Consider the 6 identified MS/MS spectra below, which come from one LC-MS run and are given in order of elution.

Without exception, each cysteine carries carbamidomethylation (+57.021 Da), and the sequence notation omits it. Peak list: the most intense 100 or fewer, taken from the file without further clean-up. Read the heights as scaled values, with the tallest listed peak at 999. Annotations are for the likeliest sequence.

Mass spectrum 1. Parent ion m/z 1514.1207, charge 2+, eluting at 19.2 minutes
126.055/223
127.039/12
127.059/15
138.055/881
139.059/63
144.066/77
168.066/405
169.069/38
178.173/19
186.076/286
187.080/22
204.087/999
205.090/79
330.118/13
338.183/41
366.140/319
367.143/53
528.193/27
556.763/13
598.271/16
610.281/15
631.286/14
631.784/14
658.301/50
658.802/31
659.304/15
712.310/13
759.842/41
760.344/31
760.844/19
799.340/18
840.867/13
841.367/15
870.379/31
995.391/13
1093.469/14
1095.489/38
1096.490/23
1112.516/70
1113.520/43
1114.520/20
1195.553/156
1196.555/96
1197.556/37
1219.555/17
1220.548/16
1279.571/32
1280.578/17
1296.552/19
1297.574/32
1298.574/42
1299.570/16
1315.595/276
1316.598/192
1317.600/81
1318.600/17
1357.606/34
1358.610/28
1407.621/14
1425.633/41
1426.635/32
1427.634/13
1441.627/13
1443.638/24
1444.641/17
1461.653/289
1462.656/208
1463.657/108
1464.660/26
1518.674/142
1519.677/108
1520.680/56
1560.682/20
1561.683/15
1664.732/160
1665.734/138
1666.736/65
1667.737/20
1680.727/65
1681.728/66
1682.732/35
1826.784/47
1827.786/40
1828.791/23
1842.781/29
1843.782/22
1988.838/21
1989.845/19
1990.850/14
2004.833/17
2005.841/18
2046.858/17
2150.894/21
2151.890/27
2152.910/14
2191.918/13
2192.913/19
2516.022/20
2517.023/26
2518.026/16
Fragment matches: 138.055: ox HexNAc fragment, 139.059: ox HexNAc fragment isotope, 144.066: ox HexNAc fragment, 168.066: ox HexNAc-2H2O, 169.069: ox HexNAc-2H2O isotope, 186.076: ox HexNAc-H2O, 187.080: ox HexNAc-H2O isotope, 204.087: ox HexNAc, 205.090: ox HexNAc isotope, 338.183: y2, 366.140: ox HexHexNAc, 367.143: ox HexHexNAc isotope, 528.193: ox Hex2HexNAc, 556.763: Y0++, 598.271: y4, 658.301: Y1++, 658.802: Y1++ isotope, 659.304: Y1++ 2nd isotope, 712.310: y5, 759.842: Y2++, 760.344: Y2++ isotope, 760.844: Y2++ 2nd isotope, 799.340: y6, 840.867: Y3++, 841.367: Y3++ isotope, 870.379: y7, 1112.516: Y0, 1113.520: Y0 isotope, 1114.520: Y0 2nd isotope, 1315.595: Y1, 1316.598: Y1 isotope, 1317.600: Y1 2nd isotope, 1318.600: Y1 3rd isotope, 1461.653: Y1+Fuc, 1462.656: Y1+Fuc isotope, 1463.657: Y1+Fuc 2nd isotope, 1464.660: Y1+Fuc 3rd isotope, 1518.674: Y2, 1519.677: Y2 isotope, 1520.680: Y2 2nd isotope, 1664.732: Y2+Fuc, 1665.734: Y2+Fuc isotope, 1666.736: Y2+Fuc 2nd isotope, 1667.737: Y2+Fuc 3rd isotope, 1680.727: Y3, 1681.728: Y3 isotope, 1682.732: Y3 2nd isotope, 1842.781: Y4, 1843.782: Y4 isotope, 2004.833: Y5, 2005.841: Y5 isotope
Match: KNASNMEYR, glycosylated (about 1915 Da of glycan, composition uncertain) - 90%

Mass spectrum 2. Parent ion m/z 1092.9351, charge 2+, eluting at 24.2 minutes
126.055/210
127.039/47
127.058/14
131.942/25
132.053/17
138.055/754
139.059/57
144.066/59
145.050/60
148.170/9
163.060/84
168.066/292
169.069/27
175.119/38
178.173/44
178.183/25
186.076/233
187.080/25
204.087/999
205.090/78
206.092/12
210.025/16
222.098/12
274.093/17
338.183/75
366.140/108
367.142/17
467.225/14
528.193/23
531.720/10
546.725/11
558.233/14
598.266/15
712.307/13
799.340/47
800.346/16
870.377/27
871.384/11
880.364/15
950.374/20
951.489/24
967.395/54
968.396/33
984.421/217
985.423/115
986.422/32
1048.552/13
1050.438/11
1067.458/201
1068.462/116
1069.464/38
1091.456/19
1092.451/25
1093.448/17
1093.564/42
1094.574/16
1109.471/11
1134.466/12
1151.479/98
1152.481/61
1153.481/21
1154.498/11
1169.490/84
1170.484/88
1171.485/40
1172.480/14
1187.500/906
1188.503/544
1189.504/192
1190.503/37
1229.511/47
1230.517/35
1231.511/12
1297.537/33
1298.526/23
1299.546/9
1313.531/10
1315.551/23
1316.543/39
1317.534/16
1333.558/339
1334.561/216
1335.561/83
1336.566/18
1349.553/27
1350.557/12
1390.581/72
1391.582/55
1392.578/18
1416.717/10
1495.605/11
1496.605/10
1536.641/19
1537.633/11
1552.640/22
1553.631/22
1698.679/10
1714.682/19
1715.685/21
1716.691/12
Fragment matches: 138.055: ox HexNAc fragment, 139.059: ox HexNAc fragment isotope, 144.066: ox HexNAc fragment, 168.066: ox HexNAc-2H2O, 169.069: ox HexNAc-2H2O isotope, 175.119: y1, 186.076: ox HexNAc-H2O, 187.080: ox HexNAc-H2O isotope, 204.087: ox HexNAc, 205.090: ox HexNAc isotope, 206.092: ox HexNAc 2nd isotope, 338.183: y2, 366.140: ox HexHexNAc, 367.142: ox HexHexNAc isotope, 467.225: y3, 528.193: ox Hex2HexNAc, 598.266: y4, 712.307: y5, 799.340: y6, 800.346: y6 isotope, 870.377: y7, 871.384: y7 isotope, 984.421: Y0, 985.423: Y0 isotope, 986.422: Y0 2nd isotope, 1187.500: Y1, 1188.503: Y1 isotope, 1189.504: Y1 2nd isotope, 1190.503: Y1 3rd isotope, 1333.558: Y1+Fuc, 1334.561: Y1+Fuc isotope, 1335.561: Y1+Fuc 2nd isotope, 1336.566: Y1+Fuc 3rd isotope, 1390.581: Y2, 1391.582: Y2 isotope, 1392.578: Y2 2nd isotope, 1536.641: Y2+Fuc, 1537.633: Y2+Fuc isotope, 1552.640: Y3, 1553.631: Y3 isotope, 1714.682: Y4, 1715.685: Y4 isotope, 1716.691: Y4 2nd isotope
Match: N(HexNAc2Hex4Fuc1)ASNMEYR - 90%

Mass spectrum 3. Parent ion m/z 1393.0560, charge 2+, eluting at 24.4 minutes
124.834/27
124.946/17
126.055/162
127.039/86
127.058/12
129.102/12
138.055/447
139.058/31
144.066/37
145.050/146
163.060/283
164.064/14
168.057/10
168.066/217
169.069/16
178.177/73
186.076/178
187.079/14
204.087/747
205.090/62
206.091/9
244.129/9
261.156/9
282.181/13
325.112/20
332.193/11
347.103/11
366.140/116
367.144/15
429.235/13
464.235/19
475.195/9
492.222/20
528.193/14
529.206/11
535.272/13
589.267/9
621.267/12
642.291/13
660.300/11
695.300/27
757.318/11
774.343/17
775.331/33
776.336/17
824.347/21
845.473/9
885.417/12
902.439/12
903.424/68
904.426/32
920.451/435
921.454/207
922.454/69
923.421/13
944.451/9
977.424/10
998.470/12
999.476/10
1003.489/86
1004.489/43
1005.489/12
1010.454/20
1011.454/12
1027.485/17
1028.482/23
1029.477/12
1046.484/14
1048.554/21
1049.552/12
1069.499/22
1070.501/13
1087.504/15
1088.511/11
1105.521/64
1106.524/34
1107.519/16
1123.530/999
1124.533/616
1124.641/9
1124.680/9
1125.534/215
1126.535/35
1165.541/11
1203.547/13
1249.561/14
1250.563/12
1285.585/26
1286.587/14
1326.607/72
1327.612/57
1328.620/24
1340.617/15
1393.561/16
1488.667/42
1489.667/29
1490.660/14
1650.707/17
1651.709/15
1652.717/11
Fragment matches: 129.102: y1-H2O, 138.055: ox HexNAc fragment, 139.058: ox HexNAc fragment isotope, 144.066: ox HexNAc fragment, 168.066: ox HexNAc-2H2O, 169.069: ox HexNAc-2H2O isotope, 186.076: ox HexNAc-H2O, 187.079: ox HexNAc-H2O isotope, 204.087: ox HexNAc, 205.090: ox HexNAc isotope, 206.091: ox HexNAc 2nd isotope, 282.181: b3-H2O, 332.193: y3, 366.140: ox HexHexNAc, 367.144: ox HexHexNAc isotope, 429.235: b4, 492.222: y4, 528.193: ox Hex2HexNAc, 621.267: y5, 642.291: b6-H2O, 660.300: b6, 757.318: b7-NH3, 774.343: b7, 920.451: Y0, 921.454: Y0 isotope, 922.454: Y0 2nd isotope, 1123.530: Y1, 1124.533: Y1 isotope, 1125.534: Y1 2nd isotope, 1126.535: Y1 3rd isotope, 1326.607: Y2, 1327.612: Y2 isotope, 1328.620: Y2 2nd isotope, 1488.667: Y3, 1489.667: Y3 isotope, 1490.660: Y3 2nd isotope, 1650.707: Y4, 1651.709: Y4 isotope, 1652.717: Y4 2nd isotope
Match: LSVECANK carrying about 1865 Da of N-glycan of unsettled composition - 90%

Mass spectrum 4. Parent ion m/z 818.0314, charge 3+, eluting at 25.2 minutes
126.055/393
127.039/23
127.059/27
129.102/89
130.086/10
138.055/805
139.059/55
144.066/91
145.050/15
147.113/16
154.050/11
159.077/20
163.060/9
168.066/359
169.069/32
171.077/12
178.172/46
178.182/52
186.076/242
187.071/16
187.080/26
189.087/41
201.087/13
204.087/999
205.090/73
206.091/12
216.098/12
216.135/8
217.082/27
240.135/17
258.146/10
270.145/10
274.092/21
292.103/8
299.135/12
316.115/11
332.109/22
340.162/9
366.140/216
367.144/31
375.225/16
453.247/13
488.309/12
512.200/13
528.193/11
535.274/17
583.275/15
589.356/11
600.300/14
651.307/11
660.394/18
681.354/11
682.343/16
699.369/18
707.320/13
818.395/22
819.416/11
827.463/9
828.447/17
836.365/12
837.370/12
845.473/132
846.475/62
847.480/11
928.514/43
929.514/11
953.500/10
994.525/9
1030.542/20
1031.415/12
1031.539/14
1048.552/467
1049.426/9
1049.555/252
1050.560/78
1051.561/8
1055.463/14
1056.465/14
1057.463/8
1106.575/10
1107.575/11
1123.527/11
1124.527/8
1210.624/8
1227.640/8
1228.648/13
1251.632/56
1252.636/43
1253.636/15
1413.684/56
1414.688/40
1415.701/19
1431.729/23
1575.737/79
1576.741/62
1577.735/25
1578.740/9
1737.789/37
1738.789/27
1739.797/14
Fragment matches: 129.102: y1-H2O, 130.086: y1-NH3, 138.055: ox HexNAc fragment, 139.059: ox HexNAc fragment isotope, 144.066: ox HexNAc fragment, 147.113: y1, 168.066: ox HexNAc-2H2O, 169.069: ox HexNAc-2H2O isotope, 186.076: ox HexNAc-H2O, 187.080: ox HexNAc-H2O isotope, 204.087: ox HexNAc, 205.090: ox HexNAc isotope, 206.091: ox HexNAc 2nd isotope, 366.140: ox HexHexNAc, 367.144: ox HexHexNAc isotope, 375.225: y3, 453.247: b5-H2O, 488.309: y4, 512.200: ox HexHexNAcFuc, 528.193: ox Hex2HexNAc, 583.275: b6-NH3, 589.356: y5, 600.300: b6, 660.394: y6, 681.354: b7-H2O, 682.343: b7-NH3, 699.369: b7, 845.473: Y0, 846.475: Y0 isotope, 847.480: Y0 2nd isotope, 1048.552: Y1, 1049.555: Y1 isotope, 1050.560: Y1 2nd isotope, 1051.561: Y1 3rd isotope, 1251.632: Y2, 1252.636: Y2 isotope, 1253.636: Y2 2nd isotope, 1413.684: Y3, 1414.688: Y3 isotope, 1415.701: Y3 2nd isotope, 1575.737: Y4, 1576.741: Y4 isotope, 1577.735: Y4 2nd isotope, 1578.740: Y4 3rd isotope, 1737.789: Y5, 1738.789: Y5 isotope, 1739.797: Y5 2nd isotope
Match: ANATIEVK with an N-glycan of about 1607 Da, composition not settled - 90%

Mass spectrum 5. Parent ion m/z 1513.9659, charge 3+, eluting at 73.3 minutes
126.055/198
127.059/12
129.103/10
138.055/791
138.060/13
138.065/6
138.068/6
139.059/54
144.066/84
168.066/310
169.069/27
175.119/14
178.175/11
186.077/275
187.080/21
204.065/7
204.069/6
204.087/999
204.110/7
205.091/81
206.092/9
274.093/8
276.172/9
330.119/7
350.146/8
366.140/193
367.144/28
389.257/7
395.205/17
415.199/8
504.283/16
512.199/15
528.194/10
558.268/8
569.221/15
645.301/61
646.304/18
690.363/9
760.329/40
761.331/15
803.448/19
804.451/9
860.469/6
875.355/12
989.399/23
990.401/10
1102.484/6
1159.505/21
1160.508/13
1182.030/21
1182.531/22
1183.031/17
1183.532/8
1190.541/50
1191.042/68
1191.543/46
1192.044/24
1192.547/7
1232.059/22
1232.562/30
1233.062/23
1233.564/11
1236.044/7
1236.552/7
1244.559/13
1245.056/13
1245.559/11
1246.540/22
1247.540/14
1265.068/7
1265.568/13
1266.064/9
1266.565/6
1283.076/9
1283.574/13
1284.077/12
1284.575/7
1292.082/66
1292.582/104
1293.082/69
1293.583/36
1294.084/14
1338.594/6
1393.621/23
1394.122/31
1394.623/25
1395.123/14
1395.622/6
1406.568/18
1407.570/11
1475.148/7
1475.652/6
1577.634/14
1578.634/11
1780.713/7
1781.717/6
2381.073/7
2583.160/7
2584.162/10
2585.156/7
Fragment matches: 138.055: ox HexNAc fragment, 144.066: ox HexNAc fragment, 168.066: ox HexNAc-2H2O, 169.069: ox HexNAc-2H2O isotope, 175.119: y1, 186.077: ox HexNAc-H2O, 187.080: ox HexNAc-H2O isotope, 204.087: ox HexNAc, 205.091: ox HexNAc isotope, 206.092: ox HexNAc 2nd isotope, 366.140: ox HexHexNAc, 367.144: ox HexHexNAc isotope, 395.205: y3, 415.199: int. LDW, 504.283: b4, 512.199: ox HexHexNAcFuc, 645.301: y5, 646.304: y5 isotope, 760.329: y6, 761.331: y6 isotope, 803.448: b6, 804.451: b6 isotope, 875.355: y7, 989.399: y8, 990.401: y8 isotope, 1159.505: y10, 1160.508: y10 isotope, 1190.541: Y0++, 1191.042: Y0++ isotope, 1191.543: Y0++ 2nd isotope, 1192.044: Y0++ 3rd isotope, 1246.540: y11, 1247.540: y11 isotope, 1292.082: Y1++, 1292.582: Y1++ isotope, 1293.082: Y1++ 2nd isotope, 1293.583: Y1++ 3rd isotope, 1393.621: Y2++, 1394.122: Y2++ isotope, 1394.623: Y2++ 2nd isotope, 1395.123: Y2++ 3rd isotope, 1406.568: y12, 1407.570: y12 isotope, 1577.634: y14, 1578.634: y14 isotope
Match: FKLDWLGNCSGLNDDSYGYR plus an N-glycan near 2159 Da; its composition is open, taking the precursor as the M+1 isotope peak - 90%

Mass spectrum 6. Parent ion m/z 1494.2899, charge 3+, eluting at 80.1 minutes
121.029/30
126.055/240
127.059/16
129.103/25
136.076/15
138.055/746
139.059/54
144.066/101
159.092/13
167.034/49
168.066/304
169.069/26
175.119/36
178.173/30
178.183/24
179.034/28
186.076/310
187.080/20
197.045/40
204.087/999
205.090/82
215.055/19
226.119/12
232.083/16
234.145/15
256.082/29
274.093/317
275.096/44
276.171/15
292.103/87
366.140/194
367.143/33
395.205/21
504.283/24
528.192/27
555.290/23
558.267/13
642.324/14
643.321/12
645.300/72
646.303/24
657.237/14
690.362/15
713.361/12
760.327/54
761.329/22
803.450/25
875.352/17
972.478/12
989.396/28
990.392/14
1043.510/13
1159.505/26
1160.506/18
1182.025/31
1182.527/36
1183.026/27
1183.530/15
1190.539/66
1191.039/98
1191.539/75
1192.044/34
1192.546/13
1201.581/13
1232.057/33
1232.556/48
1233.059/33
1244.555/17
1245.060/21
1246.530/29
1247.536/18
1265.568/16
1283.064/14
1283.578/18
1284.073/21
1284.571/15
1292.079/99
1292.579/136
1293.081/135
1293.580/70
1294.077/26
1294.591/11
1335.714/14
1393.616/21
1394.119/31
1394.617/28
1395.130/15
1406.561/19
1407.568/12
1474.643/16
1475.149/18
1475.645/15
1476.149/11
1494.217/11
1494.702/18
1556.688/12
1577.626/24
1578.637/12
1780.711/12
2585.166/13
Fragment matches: 136.076: imm Y, 138.055: ox HexNAc fragment, 139.059: ox HexNAc fragment isotope, 144.066: ox HexNAc fragment, 159.092: imm W, 168.066: ox HexNAc-2H2O, 169.069: ox HexNAc-2H2O isotope, 175.119: y1, 186.076: ox HexNAc-H2O, 187.080: ox HexNAc-H2O isotope, 204.087: ox HexNAc, 205.090: ox HexNAc isotope, 274.093: ox NeuAc-H2O, 275.096: ox NeuAc-H2O isotope, 276.171: b2, 292.103: ox NeuAc, 366.140: ox HexHexNAc, 367.143: ox HexHexNAc isotope, 395.205: y3, 504.283: b4, 528.192: ox Hex2HexNAc, 558.267: y4, 645.300: y5, 646.303: y5 isotope, 657.237: ox HexHexNAcNeuAc, 690.362: b5, 760.327: y6, 761.329: y6 isotope, 803.450: b6, 875.352: y7, 989.396: y8, 990.392: y8 isotope, 1159.505: y10, 1160.506: y10 isotope, 1190.539: Y0++, 1191.039: Y0++ isotope, 1191.539: Y0++ 2nd isotope, 1192.044: Y0++ 3rd isotope, 1246.530: y11, 1247.536: y11 isotope, 1292.079: Y1++, 1292.579: Y1++ isotope, 1293.081: Y1++ 2nd isotope, 1293.580: Y1++ 3rd isotope, 1393.616: Y2++, 1394.119: Y2++ isotope, 1394.617: Y2++ 2nd isotope, 1395.130: Y2++ 3rd isotope, 1406.561: y12, 1407.568: y12 isotope, 1474.643: Y3++, 1475.149: Y3++ isotope, 1475.645: Y3++ 2nd isotope, 1476.149: Y3++ 3rd isotope, 1577.626: y14, 1578.637: y14 isotope
Match: FKLDWLGNCSGLNDDSYGYR plus an N-glycan near 2101 Da; its composition is open - 90%

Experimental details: Sample details: organism: Mus musculus; material: brain; treatment: untreated; extract: MAX glycopeptide enrichment. The digesting enzyme was trypsin. MS2 spectra: HCD, acquired on Orbitrap Fusion Lumos.